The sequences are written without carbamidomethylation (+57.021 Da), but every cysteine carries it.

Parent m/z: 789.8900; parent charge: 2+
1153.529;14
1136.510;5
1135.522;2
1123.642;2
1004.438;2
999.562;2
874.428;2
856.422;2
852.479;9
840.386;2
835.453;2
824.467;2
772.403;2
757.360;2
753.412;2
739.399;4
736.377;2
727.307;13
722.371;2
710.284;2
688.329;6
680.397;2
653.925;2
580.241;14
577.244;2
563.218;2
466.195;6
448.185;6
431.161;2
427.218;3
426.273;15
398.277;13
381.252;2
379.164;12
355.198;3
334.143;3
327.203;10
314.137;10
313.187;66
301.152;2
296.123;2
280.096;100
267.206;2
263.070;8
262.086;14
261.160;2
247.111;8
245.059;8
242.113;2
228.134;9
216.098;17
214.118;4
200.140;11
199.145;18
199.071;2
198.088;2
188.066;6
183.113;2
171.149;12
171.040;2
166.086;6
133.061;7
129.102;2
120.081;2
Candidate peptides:
  VVNLPTDLFNSVM[Oxidation]N, probability 90%
Modifications: oxidation on M13; Molecular formula: C69H111N17O23S; Theoretical neutral mass: 1577.7759 Da; Explained intensity: 87%; Backbone bonds with an ion: 10 of 13; Residues the ladder does not order: P5-D7
Fragment ions: 133.06: y(1), 280.10: y(2), 379.16: y(3), 466.20: y(4), 580.24: y(5), 727.31: y(6), 840.39: y(7), 1153.53: y(10), 199.15: b(2), 313.19: b(3), 426.27: b(4), 739.40: b(7), 852.48: b(8), 999.56: b(9), 216.10: y(2)-CH4SO, 262.09: y(2)-H2O, 263.07: y(2)-NH3, 448.19: y(4)-H2O, 563.22: y(5)-NH3, 710.28: y(6)-NH3, 1135.52: y(10)-H2O, 1136.51: y(10)-NH3, 722.37: b(7)-NH3, 835.45: b(8)-NH3, 171.15: a(2), 398.28: a(4), 200.14: int. NL-CO, 214.12: int. VN, 228.13: int. NL, 247.11: int. VM[Oxidation], 261.16: int. LF, 296.12: int. PTD-H2O, 301.15: int. NSV, 314.14: int. PTD, 327.20: int. VNL, 334.14: int. SVM[Oxidation], 427.22: int. LPTD, 688.33: int. PTDLFN, 120.08: F immonium

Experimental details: The sample comes from Homo sapiens. The method of fragmentation was HCD.